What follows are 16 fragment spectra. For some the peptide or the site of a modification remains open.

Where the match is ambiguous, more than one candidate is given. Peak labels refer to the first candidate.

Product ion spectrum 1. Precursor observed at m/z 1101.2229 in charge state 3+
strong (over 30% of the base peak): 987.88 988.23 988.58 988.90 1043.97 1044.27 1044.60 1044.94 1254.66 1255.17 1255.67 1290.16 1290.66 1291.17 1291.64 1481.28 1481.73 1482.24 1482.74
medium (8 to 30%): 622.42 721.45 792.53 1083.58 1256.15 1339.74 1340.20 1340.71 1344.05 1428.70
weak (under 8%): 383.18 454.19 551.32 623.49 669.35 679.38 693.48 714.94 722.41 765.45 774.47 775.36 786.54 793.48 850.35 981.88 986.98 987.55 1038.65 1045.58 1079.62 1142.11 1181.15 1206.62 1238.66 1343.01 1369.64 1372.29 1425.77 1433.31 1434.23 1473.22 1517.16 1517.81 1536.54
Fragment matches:
  1254.66 y(24)^2
  1290.16 y(25)^2 +A
  1339.74 y(26)^2 +V
  1481.28 y(28)^2 +PW
  988.23 y(28)^3
  1044.27 y(30)^3 +PA
  622.42 b(6)
  721.45 b(7) +V
  792.53 b(8) +A
  774.47 b(8)-18
  693.48 a(7)
  623.49 b(6) iso1
  722.41 b(7) iso1
  793.48 b(8) iso1
Proposed peptides:
#1 GLPAPWVAPEASNQGLLQALQDWAAHTEGSGK with an M+2 precursor - 65%
#2 GLPAPWVAPEASN[+0.9840]QGLLQALQDWAAHTEGSGK with an M+1 precursor - 25%
A deamidated peptide is hard to tell from a heavier isotope of the unmodified one.
Neutral mass: 3300.647 Da (M+2 peak)

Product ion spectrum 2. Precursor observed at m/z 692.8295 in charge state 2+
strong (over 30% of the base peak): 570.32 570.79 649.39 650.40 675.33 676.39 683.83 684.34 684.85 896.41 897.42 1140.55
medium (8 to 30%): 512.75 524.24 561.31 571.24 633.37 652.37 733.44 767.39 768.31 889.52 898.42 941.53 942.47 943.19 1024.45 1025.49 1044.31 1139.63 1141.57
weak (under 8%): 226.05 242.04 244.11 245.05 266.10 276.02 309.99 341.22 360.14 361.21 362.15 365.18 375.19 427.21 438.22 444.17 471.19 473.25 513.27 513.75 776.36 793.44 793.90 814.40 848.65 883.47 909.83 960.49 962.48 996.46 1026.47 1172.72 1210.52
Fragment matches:
  361.21 y(2) +WR
  524.24 y(3) +Y
  652.37 y(4) +Q
  767.39 y(5) +D
  896.41 y(6) +E
  1024.45 y(7) +K
  1139.63 y(8) +D
  570.32 y(8)^2
  360.14 b(3) +IMD
  561.31 y(8)-18^2
  471.19 b(4)-17
Proposed peptides:
#1 IMDKEDQYWR with an M+1 precursor - 85%
Modifications: none
Elemental formula: C61H90N16O19S
Theoretical neutral mass: 1382.6289 Da
From protein: Glucose-6-phosphate 1-dehydrogenase (zwf, A0A1E7YQX7)
Position in protein: 476-485
Neutral mass: 1383.644 Da (M+1 peak)
Order taken from the database: I1-M2, W9-R10

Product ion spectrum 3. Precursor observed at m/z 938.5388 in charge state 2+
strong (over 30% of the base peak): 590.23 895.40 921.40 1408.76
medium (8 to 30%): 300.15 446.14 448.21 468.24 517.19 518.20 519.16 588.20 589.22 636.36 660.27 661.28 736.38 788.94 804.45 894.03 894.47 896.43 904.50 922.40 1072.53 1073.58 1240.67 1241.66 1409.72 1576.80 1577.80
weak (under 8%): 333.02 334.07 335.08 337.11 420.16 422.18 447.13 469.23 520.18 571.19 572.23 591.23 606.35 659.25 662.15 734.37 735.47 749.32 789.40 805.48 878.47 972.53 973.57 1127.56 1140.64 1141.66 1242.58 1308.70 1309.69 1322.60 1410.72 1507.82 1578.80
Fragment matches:
  300.15 y(3) +PIA
  468.24 y(5) +PA
  636.36 y(7) +PA
  804.45 y(9) +PA
  972.53 y(11) +PA
  1140.64 y(13) +PA
  1308.70 y(15) +PA
  1409.72 y(16) +T
  736.38 b(8)
  904.50 b(10) +PA
  1072.53 b(12) +PA
  1240.67 b(14) +PA
  1408.76 b(16) +PA
  1576.80 b(18) +PA
  788.94 b(18)^2
  894.03 b(20)^2 +PI
  469.23 y(5) iso1
  1073.58 b(12) iso1
  1241.66 b(14) iso1
  1410.72 y(16) iso1
  1577.80 b(18) iso1
Proposed peptides:
#1 VAAKPTPAPAPAPAPAPAPIA - 90%
Modifications: none
Elemental formula: C88H142N22O23
Theoretical neutral mass: 1875.0618 Da
From protein: OmpA-like domain-containing protein (BAE30_09820, A0A1E7YU63)
Position in protein: 67-87
Neutral mass: 1875.063 Da
Order taken from the database: V1-P5, P7-A8, P9-A10, P11-A12, P13-A14, P15-A16, P17-A18, P19-I20

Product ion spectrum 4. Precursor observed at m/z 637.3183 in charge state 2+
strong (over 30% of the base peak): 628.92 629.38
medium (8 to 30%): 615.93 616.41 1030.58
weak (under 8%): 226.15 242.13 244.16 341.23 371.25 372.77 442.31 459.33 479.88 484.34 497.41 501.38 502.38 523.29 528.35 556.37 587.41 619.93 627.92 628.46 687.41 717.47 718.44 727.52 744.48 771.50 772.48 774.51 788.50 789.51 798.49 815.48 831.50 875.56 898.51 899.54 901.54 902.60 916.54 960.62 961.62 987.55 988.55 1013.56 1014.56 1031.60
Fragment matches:
  244.16 y(2) +PK
  459.33 y(4) +TN
  587.41 y(6) +GA
  687.41 b(5)
  744.48 b(6) +G
  372.77 b(6)^2
  815.48 b(7) +A
  916.54 b(8) +T
  1030.58 b(9) +N
  341.23 y(3)-17
  1013.56 b(9)-17
  628.46 p-18^2
  1014.56 b(9)-17 iso1
  1031.60 b(9) iso1
Proposed peptides:
#1 [+43.0058]-NRELMGATNPK - 70%
Neutral mass: 1272.622 Da

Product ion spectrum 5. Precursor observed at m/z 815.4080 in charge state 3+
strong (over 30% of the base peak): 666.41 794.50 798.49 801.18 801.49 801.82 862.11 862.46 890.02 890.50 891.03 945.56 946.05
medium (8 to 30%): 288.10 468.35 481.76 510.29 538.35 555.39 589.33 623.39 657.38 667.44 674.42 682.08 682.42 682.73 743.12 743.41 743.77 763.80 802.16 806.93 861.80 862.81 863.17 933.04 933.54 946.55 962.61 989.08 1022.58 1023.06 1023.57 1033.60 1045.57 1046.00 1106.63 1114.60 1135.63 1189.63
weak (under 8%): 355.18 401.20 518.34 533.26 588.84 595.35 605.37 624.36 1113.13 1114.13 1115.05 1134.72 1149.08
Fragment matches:
  355.18 y(3) +HAK
  468.35 y(4) +I
  962.61 y(8)
  481.76 y(8)^2
  1033.60 y(9) +A
  1189.63 y(11) +GV
  595.35 y(11)^2
  890.02 y(17)^2
  1022.58 y(19)^2 +HQ
  682.42 y(19)^3
  288.10 b(2) +[+43.0058]-IM
  401.20 b(3) +L
  538.35 b(4) +H
  666.41 b(5) +Q
  989.08 b(18)^2
  1045.57 b(19)^2 +I
  1114.13 b(20)^2 +H
  743.41 b(20)^3
  801.49 b(15)-18^2
  510.29 a(4)
  667.44 b(5) iso1
Proposed peptides:
#1 [+43.0058]-IMLHQPSGGYQGVAHDIEIHAK - 85%
Modifications: carbamylation on the N-terminus
Elemental formula: C107H166N32O32S
Theoretical neutral mass: 2443.2067 Da
From protein: ATP-dependent Clp protease proteolytic subunit (clpP, A0A1E7YVN8)
Position in protein: 135-156
Neutral mass: 2443.202 Da
Order taken from the database: I1-M2, P6-Q11, G12-V13, H15-E18, A21-K22

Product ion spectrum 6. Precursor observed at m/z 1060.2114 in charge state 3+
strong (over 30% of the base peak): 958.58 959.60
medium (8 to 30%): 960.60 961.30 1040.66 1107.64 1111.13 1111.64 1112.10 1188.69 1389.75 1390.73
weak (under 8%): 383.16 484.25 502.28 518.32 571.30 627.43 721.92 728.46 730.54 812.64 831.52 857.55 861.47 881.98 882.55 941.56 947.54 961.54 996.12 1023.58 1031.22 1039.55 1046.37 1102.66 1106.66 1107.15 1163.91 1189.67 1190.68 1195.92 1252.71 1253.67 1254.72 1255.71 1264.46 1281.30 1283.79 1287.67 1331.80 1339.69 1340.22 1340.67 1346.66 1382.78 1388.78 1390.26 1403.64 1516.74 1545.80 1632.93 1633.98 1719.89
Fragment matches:
  518.32 y(5)
  861.47 y(8) +PFV
  958.58 y(9) +P
  1188.69 y(11) +MV
  1287.67 y(12) +V
  1388.78 y(13) +T
  1106.66 y(21)^2
  1389.75 y(26)^2
  502.28 b(5)
  1390.73 b(13)
  996.12 b(19)^2
  1111.13 b(21)^2 +MV
  1516.74 b(29)^2
  941.56 y(9)-17
  1039.55 y(10)-18
  1040.66 y(10)-17
  571.30 b(6)-18
  1107.64 a(11)
  959.60 y(9) iso1
  1189.67 y(11) iso1
Proposed peptides:
#1 [+43.0058]-GQTATSSYKPARVETGITVMVPPFVNAGEK - 35%
Neutral mass: 3177.612 Da

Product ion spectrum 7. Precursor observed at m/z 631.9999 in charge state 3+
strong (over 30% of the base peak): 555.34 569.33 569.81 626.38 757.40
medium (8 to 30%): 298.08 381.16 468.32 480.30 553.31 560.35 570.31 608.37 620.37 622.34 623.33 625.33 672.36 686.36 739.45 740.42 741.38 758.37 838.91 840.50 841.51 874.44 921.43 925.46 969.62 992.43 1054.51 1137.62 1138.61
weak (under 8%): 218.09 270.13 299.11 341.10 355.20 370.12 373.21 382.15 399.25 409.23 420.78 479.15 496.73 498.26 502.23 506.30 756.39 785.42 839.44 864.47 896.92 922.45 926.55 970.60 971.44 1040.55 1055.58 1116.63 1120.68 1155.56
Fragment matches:
  218.09 y(2) +AK
  355.20 y(3) +H
  468.32 y(4) +L
  555.34 y(5) +S
  739.45 y(7) +LA
  840.50 y(8) +T
  420.78 y(8)^2
  969.62 y(9) +E
  1040.55 y(10) +A
  1137.62 y(11) +P
  569.33 y(11)^2
  757.40 b(6)
  925.46 b(8) +PA
  1054.51 b(9) +E
  1155.56 b(10) +T
  874.44 b(16)^2
  608.37 b(5)-18 or y(6)-18
  626.38 y(6) or b(5)
  838.91 b(15)^2 or y(16)-18^2
  758.37 b(6) iso1
  841.51 y(8) iso1
  926.55 b(8) iso1
  970.60 y(9) iso1
  1055.58 b(9) iso1
  1138.61 y(11) iso1
Proposed peptides:
#1 [+43.0058]-RVPETMPAETLASLHAK - 80%
Neutral mass: 1892.978 Da

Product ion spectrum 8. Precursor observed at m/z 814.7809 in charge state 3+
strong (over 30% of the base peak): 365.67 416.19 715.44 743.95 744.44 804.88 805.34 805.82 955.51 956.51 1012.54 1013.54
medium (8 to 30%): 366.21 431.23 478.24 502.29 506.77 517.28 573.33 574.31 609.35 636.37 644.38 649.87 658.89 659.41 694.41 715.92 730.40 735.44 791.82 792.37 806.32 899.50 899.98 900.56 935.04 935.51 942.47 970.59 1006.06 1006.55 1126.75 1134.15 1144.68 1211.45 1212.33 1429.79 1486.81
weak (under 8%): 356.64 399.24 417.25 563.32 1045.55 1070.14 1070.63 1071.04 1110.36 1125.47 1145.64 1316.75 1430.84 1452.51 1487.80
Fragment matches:
  431.23 y(3) +QQR
  502.29 y(4) +A
  573.33 y(5) +A
  644.38 y(6) +A
  955.51 y(9) +PDV
  1012.54 y(10) +G
  506.77 y(10)^2
  563.32 b(5)
  1045.55 b(10)
  1144.68 b(11) +V
  1316.75 b(13) +TA
  658.89 b(13)^2
  1429.79 b(14) +L
  715.44 b(14)^2
  1486.81 b(15) +G
  743.95 b(15)^2
  792.37 b(16)^2 +P
  899.98 b(18)^2 +DV
  935.04 b(19)^2 +A
  1006.06 b(21)^2 +AA
  1070.14 b(22)^2 +Q
  1134.15 b(23)^2 +Q
  1126.75 b(11)-18
  478.24 a(4) or y(9)^2
  970.59 b(20)^2 or b(9)-18
  574.31 y(5) iso1
  956.51 y(9) iso1
  1013.54 y(10) iso1
  1145.64 b(11) iso1
  1430.84 b(14) iso1
  1487.80 b(15) iso1
Proposed peptides:
#1 LYTQGGRVLGVTALGPDVAAAQQR with an M+1 precursor - 99%
Modifications: none
Elemental formula: C106H177N33O33
Theoretical neutral mass: 2440.3187 Da
From protein: Phosphoribosylamine--glycine ligase (purD, A0A1E7YZX6)
Position in protein: 368-391
Neutral mass: 2441.321 Da (M+1 peak)
Order taken from the database: L1-G5, G6-G10, T12-A13, D17-V18

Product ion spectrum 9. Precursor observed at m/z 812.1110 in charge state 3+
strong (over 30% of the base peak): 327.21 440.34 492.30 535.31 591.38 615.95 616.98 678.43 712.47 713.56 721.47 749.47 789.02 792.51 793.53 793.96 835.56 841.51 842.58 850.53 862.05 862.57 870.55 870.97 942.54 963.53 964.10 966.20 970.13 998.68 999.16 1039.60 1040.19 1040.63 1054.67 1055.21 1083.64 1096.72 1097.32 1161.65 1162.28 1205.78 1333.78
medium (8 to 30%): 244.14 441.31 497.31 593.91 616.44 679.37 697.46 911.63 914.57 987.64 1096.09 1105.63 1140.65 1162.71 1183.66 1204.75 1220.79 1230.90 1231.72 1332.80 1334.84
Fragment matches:
  244.14 y(2) +PK
  835.56 y(7)
  1230.90 y(11)
  615.95 y(11)^2
  862.05 y(15)^2
  1054.67 y(19)^2
  327.21 b(3) +[+43.0058]-VAI
  440.34 b(4) +I
  497.31 b(5) +G
  712.47 b(7) +QS
  1204.75 b(11)
  966.20 b(18)^2
  1039.60 b(19)^2 +F
  1096.09 b(20)^2 +I
  593.91 b(11)-18^2
  441.31 b(4) iso1
  1231.72 y(11) iso1
Proposed peptides:
#1 [+43.0058]-VAIIGQSFPFTPIANPAYFIPK - 40%
Neutral mass: 2433.311 Da

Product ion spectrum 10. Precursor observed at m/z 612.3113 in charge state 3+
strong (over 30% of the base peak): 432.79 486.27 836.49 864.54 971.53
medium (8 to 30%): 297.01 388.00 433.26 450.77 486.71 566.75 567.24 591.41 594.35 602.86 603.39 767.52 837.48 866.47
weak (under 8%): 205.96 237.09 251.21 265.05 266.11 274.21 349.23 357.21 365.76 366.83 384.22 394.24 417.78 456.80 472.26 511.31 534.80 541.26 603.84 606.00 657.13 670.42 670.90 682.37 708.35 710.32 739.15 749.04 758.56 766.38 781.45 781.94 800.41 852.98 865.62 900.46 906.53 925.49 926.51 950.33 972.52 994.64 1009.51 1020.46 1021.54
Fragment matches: nothing assigned
Proposed peptides: unassigned
Neutral mass: 1833.912 Da

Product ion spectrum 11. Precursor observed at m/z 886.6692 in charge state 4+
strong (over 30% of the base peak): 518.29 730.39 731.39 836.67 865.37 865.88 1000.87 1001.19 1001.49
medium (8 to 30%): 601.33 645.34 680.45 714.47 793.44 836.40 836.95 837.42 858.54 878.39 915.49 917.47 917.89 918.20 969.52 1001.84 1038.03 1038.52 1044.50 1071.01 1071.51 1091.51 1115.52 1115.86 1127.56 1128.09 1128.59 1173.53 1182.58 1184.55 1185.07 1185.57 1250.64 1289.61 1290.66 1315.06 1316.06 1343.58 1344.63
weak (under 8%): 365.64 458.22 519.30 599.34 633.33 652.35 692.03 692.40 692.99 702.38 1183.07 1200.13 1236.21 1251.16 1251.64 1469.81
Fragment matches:
  518.29 y(5)
  633.33 y(6) +D
  730.39 y(7) +P
  365.64 y(7)^2
  858.54 y(8) +K
  915.49 y(9) +G
  458.22 y(9)^2
  1044.50 y(10) +E
  1289.61 y(13) +GGM
  645.34 y(13)^2
  969.52 y(18)^2
  1038.03 y(19)^2 +H
  692.40 y(19)^3
  917.89 y(25)^3
  1001.49 y(27)^3 +HL
  1115.52 y(31)^3
  680.45 b(7)
  793.44 b(8) +L
  1469.81 b(14)
  1071.51 b(19)^2
  1128.09 b(20)^2 +L
  1185.07 b(22)^2 +GG
  1250.64 b(23)^2 +M
  1315.06 b(24)^2 +E
  1343.58 b(25)^2 +G
  652.35 a(7)
  836.40 a(9)
  519.30 y(5) iso1
  731.39 y(7) iso1
  1290.66 y(13) iso1
Proposed peptides:
#1 SLAAAEHLAEQGYQHC[+57.0215]FN[+0.9840]ILGGMEGKPDASGQR - 45%
#2 SLAAAEHLAEQGYQHC[+57.0215]FNILGGMEGKPDASGQR with an M+1 precursor - 40%
A deamidated peptide is hard to tell from a heavier isotope of the unmodified one.
From protein: Sulfurtransferase (BAE27_04055, A0A1E7YTZ9)
Position in protein: 101-133
Neutral mass: 3542.648 Da

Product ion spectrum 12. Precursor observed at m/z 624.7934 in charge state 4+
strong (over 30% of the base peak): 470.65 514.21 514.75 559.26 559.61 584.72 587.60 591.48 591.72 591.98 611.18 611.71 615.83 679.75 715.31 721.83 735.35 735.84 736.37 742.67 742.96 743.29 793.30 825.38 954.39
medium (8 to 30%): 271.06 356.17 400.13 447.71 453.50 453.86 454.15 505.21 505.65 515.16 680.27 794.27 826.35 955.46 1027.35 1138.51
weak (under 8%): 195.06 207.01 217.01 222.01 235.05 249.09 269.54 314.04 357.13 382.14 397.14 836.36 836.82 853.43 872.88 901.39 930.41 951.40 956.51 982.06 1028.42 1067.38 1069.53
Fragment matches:
  271.06 y(2) +HD
  400.13 y(3) +E
  793.30 y(8)
  397.14 y(8)^2
  930.41 y(9) +H
  1027.35 y(10) +P
  611.18 y(12)^2 +GH
  679.75 y(13)^2 +H
  453.50 y(13)^3
  715.31 y(14)^2 +A
  836.82 y(16)^2 +EL
  901.39 y(17)^2 +E
  356.17 b(3) +[+43.0058]-GVR
  825.38 b(8)
  954.39 b(9) +E
  1067.38 b(10) +L
  1138.51 b(11) +A
  735.35 b(14)^2 +HGH
  587.60 b(17)^3 +PHG
  742.67 b(22)^3
  382.14 y(3)-18
  447.71 y(13)-18^3
  357.13 b(3) iso1
  794.27 y(8) iso1
  826.35 b(8) iso1
  955.46 b(9) iso1
  1028.42 y(10) iso1
Proposed peptides:
#1 [+43.0058]-GVRPATAEELAHGHPHGAGAHEHD - 75%
Neutral mass: 2495.144 Da

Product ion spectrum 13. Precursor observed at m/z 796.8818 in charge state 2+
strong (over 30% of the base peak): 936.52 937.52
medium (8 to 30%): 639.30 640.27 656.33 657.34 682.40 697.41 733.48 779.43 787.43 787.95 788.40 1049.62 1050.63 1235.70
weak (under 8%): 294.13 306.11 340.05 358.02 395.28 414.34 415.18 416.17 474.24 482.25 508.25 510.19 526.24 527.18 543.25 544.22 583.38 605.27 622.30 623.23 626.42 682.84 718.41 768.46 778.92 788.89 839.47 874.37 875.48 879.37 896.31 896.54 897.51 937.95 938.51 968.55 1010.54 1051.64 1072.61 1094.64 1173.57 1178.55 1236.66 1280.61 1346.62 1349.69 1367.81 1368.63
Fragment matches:
  395.28 y(3) +FTK
  482.25 y(4) +S
  583.38 y(5) +T
  697.41 y(6) +N
  768.46 y(7) +A
  839.47 y(8) +A
  936.52 y(9) +P
  1049.62 y(10) +L
  1235.70 y(12) +GQ[+0.9840]
  682.40 y(13)^2 +Q
  415.18 b(4)
  544.22 b(5) +Q[+0.9840]
  657.34 b(6) +L
  896.54 b(9) +PAA
  1010.54 b(10) +N
  1346.62 y(13)-17
  526.24 b(5)-18
  527.18 b(5)-17
  639.30 b(6)-18
  640.27 b(6)-17
  787.95 p-18^2
  937.52 y(9) iso1
  1050.63 y(10) iso1
  1236.66 y(12) iso1
Proposed peptides:
#1 NDQGQ[+0.9840]LPAANTSFTK - 98%
Modifications: deamidation on Q5
Elemental formula: C67H105N19O26
Theoretical neutral mass: 1591.7478 Da
Neutral mass: 1591.749 Da
Order taken from the database: N1-D2, F13-K15

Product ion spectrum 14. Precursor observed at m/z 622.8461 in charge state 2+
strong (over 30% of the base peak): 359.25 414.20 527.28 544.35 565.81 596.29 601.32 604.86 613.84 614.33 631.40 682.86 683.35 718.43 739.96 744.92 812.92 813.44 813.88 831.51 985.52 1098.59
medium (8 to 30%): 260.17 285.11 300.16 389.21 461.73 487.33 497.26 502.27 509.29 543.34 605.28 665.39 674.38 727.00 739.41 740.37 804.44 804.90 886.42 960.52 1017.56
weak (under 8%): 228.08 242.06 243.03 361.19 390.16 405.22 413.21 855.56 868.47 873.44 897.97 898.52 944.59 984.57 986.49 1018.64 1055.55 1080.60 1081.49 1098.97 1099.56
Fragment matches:
  260.17 y(2) +LK
  359.25 y(3) +V
  487.33 y(4) +Q
  544.35 y(5) +G
  631.40 y(6) +S
  718.43 y(7) +S
  831.51 y(8) +L
  960.52 y(9) +E
  1017.56 y(10) +G
  565.81 y(11)^2 +L
  228.08 b(2) +[+43.0058]-AL
  285.11 b(3) +G
  414.20 b(4) +E
  527.28 b(5) +L
  886.42 b(9)
  985.52 b(10) +V
  1098.59 b(11) +L
  509.29 b(5)-18
  596.29 b(6)-18
  683.35 b(7)-18
  868.47 b(9)-18
  1080.60 b(11)-18
  1081.49 b(11)-17
  613.84 p-18^2
  986.49 b(10) iso1
  1018.64 y(10) iso1
Proposed peptides:
#1 [+43.0058]-ALGELSSGQVLK - 90%
Modifications: carbamylation on the N-terminus
Elemental formula: C53H93N15O19
Theoretical neutral mass: 1243.6772 Da
From protein: Preprotein translocase subunit TatC (BAE27_00980, A0A1E7YRG2)
Position in protein: 25-36
Neutral mass: 1243.678 Da
Order taken from the database: none

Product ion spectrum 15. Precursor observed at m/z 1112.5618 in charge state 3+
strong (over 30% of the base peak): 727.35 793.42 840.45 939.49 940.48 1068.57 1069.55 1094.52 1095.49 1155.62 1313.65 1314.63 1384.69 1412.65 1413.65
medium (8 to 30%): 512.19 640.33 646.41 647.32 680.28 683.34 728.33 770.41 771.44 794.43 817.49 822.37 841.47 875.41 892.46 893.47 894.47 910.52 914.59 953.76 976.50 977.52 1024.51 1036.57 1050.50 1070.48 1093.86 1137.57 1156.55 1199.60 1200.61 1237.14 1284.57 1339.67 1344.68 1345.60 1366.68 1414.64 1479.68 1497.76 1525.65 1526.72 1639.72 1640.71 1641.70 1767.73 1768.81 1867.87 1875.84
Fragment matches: nothing assigned
Proposed peptides: no reliable match
Neutral mass: 3334.664 Da

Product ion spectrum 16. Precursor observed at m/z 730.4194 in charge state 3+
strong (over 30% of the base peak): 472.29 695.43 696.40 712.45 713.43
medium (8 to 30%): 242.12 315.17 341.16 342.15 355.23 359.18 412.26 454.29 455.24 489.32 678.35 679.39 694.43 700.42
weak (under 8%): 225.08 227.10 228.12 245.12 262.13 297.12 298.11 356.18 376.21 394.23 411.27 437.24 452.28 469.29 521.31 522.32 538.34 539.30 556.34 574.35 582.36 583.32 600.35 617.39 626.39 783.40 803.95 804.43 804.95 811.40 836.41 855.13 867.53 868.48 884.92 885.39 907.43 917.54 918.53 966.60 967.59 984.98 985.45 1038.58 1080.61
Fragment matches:
  315.17 y(3) +PAK
  412.26 y(4) +P
  582.36 y(6) +GL
  583.32 y(11)^2
  696.40 y(14)^2 +AVG
  678.35 y(21)^3
  228.12 b(2) +RA
  626.39 b(6)
  867.53 b(9) +LGA
  966.60 b(10) +V
  1080.61 b(12) +GG
  803.95 b(16)^2
  394.23 y(4)-18
  679.39 y(7)-18
  868.48 b(9) iso1
  967.59 b(10) iso1
Proposed peptides:
#1 RADAVLLGAVGGPKWDGLPPAK with an M+1 precursor - 50%
Neutral mass: 2188.236 Da (M+1 peak)

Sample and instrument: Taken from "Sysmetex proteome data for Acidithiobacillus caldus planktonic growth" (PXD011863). Taxonomy: Acidithiobacillus caldus. Part of a biomining project studying planktonic and mineral-attached (biofilm) cells of acidophilic bacteria during chalcopyrite bioleaching, alone or in combinations and inoculation orders. This dataset holds proteomes of planktonic Acidithiobacillus caldus cells. Enzyme used for proteolysis: trypsin. MS used: LTQ Orbitrap Elite. Fragment tolerance: 0.5 m/z.